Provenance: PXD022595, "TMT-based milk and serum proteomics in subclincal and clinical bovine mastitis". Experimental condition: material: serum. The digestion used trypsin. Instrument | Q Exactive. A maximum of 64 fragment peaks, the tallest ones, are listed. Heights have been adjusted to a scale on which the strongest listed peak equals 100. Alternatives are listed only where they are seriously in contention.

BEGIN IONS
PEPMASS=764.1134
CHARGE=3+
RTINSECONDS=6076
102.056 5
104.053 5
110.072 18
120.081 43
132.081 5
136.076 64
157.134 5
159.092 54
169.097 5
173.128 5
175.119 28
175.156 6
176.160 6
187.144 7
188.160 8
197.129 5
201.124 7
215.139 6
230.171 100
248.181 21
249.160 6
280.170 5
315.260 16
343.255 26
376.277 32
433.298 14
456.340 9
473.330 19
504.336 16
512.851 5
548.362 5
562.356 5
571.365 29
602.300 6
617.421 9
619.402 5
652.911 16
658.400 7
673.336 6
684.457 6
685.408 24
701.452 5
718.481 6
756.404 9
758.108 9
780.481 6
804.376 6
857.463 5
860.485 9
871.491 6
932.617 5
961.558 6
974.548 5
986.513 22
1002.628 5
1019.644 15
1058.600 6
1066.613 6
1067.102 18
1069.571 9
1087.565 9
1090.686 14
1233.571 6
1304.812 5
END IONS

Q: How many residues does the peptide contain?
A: 16 amino acid residues.

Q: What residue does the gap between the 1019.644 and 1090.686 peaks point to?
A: Gap: 71.042 | Match: alanine (A) | Residue mass: 71.037

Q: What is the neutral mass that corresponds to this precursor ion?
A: First m/z − 1.00728, then × 3: 2289.318 Da.

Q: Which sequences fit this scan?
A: [TMT6plex]-LLDNWDTLASTLSK[TMT6plex]VR (0.99)

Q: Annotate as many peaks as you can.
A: y1 175.119; y4 718.481; y6 932.617; y7 1019.644; y8 1090.686; y10 1304.812; y10++ 652.911; y13++ 860.485; y15++ 974.548; b1 343.255; b2 456.340; b3 571.365; b4 685.408; b5 871.491; b6 986.513; b7 1087.565; b15++ 1058.600; y4-NH3 701.452; a1 315.260; p-H2O+++ 758.108; imm W 159.092; whole tag 230.171

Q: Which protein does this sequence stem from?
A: Apolipoprotein A-I (APOA1, P15497), residues 69 to 84.

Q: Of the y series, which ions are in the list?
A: y1, y4, y6, y7, y8, y10, y13 and y15.